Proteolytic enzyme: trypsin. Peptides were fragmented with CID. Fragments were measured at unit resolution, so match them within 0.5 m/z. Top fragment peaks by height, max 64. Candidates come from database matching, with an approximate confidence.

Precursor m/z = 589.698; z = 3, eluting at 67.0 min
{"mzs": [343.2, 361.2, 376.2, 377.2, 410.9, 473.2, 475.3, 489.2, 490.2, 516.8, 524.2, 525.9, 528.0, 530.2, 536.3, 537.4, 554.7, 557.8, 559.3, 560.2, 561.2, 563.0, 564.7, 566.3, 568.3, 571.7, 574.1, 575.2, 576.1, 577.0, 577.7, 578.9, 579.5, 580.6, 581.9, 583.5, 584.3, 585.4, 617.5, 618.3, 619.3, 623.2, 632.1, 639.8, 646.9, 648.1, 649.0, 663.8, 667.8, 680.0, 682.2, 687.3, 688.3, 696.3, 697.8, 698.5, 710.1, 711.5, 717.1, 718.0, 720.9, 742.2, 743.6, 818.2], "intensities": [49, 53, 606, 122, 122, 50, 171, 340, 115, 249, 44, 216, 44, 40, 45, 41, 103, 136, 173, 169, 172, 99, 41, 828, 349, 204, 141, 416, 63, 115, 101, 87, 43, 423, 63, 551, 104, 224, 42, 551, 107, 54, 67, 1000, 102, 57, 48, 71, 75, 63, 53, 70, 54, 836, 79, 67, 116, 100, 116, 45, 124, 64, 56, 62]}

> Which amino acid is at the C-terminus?
Lysine, written K.

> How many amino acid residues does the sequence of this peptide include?
11 amino acid residues.

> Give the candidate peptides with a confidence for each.
#1 [TMT6plex]-LHQLVETVELK[TMT6plex]	0.99

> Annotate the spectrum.
343.2 = b1; 376.2 = y1; 377.2 = y1 isotope; 410.9 = b5++; 475.3 = b6++; 489.2 = y2; 490.2 = y2 isotope; 516.8 = b7-H2O++; 525.9 = b7++; 566.3 = b8-H2O++; 575.2 = b8++; 580.6 = y8++; 583.5 = prec-H2O+++; 618.3 = y3; 619.3 = y3 isotope; 639.8 = b9++; 696.3 = b10++

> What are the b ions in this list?
b1, b5, b6, b7, b8, b9 and b10.

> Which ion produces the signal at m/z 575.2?
The peak at m/z 575.2 comes from b8++, that is, the first 8 residues (LHQLVETV), charge 2+.

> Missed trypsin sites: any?
Zero missed sites.

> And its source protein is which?
Rap guanine nucleotide exchange factor-like 1 (Rapgefl1, Q68EF8), residues 268 to 278.